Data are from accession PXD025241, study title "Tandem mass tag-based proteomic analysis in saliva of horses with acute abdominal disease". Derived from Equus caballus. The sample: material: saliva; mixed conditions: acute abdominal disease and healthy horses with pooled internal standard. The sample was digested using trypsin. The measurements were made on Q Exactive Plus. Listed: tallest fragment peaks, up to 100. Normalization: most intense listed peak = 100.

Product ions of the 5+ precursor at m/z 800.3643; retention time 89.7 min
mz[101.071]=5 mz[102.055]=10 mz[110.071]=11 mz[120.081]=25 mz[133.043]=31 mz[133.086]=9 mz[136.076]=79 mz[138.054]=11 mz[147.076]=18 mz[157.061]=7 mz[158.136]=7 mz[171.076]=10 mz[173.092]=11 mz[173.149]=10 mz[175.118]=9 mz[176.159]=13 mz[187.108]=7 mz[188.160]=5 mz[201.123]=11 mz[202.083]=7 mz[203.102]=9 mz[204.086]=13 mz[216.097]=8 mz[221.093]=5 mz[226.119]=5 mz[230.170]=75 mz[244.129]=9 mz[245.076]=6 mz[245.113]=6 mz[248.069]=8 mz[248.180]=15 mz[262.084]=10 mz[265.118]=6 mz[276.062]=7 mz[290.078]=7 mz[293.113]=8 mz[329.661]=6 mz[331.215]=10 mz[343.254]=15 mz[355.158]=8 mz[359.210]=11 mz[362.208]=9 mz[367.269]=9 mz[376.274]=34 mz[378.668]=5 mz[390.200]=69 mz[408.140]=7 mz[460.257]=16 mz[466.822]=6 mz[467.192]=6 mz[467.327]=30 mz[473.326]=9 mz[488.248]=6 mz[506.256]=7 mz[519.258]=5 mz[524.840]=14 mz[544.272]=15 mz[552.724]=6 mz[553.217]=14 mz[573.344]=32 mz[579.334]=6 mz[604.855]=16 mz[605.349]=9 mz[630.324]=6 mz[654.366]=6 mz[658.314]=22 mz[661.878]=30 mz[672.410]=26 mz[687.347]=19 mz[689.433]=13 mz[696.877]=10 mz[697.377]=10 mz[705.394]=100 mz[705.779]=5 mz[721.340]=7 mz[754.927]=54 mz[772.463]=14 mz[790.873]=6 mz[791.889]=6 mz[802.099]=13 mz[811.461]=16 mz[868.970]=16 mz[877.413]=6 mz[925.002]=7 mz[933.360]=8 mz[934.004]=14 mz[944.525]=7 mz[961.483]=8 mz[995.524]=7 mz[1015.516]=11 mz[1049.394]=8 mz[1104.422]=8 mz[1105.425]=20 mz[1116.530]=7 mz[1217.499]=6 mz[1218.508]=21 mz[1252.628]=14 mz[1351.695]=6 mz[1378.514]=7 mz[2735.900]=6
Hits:
1. [TMT6plex]-C[Carbamidomethyl]PGNC[Carbamidomethyl]DN[Deamidated]GLC[Carbamidomethyl]TNSC[Carbamidomethyl]EYEDLVSNC[Carbamidomethyl]DSLK[TMT6plex]K[TMT6plex] (prob. 95%)
Elemental formula: C153[13C]12H264N41[15N]3O60S5 | Backbone bonds with an ion: 17 of 27 | Species: Equus caballus | Observed mass: 3996.785 Da | Residues whose order the peaks leave open: P2-G3, C5-D6, N7-G8, T11-E17, S25-L26
Interpreted peaks: E immonium (102.055); C(cam) immonium (133.043); Y immonium (136.076); int. VS (187.108); int. SL (201.123); int. NS (202.083); int. TN (216.097); tag ion (230.170); int. ED (245.076); int. SC[Carbamidomethyl] (248.069); int. C[Carbamidomethyl]T (262.084); int. EY-CO (265.118); int. C[Carbamidomethyl]D (276.062); int. C[Carbamidomethyl]E (290.078); int. EY (293.113); a1+ (362.208); y2++ (367.269); y1+ (376.274); b1+ (390.200); int. YED (408.140); y4++ (467.327); y5++ (524.840); b3+ (544.272); y6++ (604.855); a4+ (630.324); b4+ (658.314); y7++ (661.878); y8-NH3++ (696.877); y8-NH3++ isotope (697.377); y8++ (705.394); y9++ (754.927); y10++ (811.461); y11++ (868.970); y12-NH3++ (925.002); b6+ (933.360); b8+ (1105.425); b9+ (1218.508); b10+ (1378.514)